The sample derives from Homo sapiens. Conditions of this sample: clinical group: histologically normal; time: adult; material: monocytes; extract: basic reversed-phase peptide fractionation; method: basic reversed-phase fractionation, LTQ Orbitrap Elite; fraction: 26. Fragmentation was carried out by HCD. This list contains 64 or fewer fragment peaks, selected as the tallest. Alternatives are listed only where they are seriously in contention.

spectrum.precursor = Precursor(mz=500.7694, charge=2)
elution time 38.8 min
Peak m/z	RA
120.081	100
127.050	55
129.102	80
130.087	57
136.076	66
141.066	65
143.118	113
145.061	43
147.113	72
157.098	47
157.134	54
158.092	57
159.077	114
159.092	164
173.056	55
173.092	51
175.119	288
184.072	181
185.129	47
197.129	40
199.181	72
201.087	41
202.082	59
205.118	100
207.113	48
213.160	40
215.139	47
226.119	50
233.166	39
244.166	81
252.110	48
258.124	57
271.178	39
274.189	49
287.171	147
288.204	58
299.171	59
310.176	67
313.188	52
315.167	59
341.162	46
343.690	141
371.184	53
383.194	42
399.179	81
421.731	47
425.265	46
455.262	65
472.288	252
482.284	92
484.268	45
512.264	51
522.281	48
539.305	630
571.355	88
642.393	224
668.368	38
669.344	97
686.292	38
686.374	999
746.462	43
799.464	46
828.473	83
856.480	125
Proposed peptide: [Carbamyl]-TGIFGGHIR (0.99)
Mods: carbamylation on the N-terminus; Monoisotopic mass: 999.5250 Da; Explained intensity: 53%; Backbone bonds with an ion: 8 of 8; From protein: Ubiquitin carboxyl-terminal hydrolase 10 (USP10, Q14694); Position in protein: 603-611; Organism: Homo sapiens; Observed mass: 999.524 Da; Order not fixed by the main ion series: none
What each peak is:
175.119 y1
288.204 y2
425.265 y3
482.284 y4
539.305 y5
686.374 y6
343.690 y6++
799.464 y7
856.480 y8
145.061 b1
202.082 b2
315.167 b3
158.092 y1-NH3
271.178 y2-NH3
522.281 y5-NH3
669.344 y6-NH3
184.072 b2-H2O
287.171 a3
252.110 GGH internal
399.179 FGGH internal
120.081 imm. F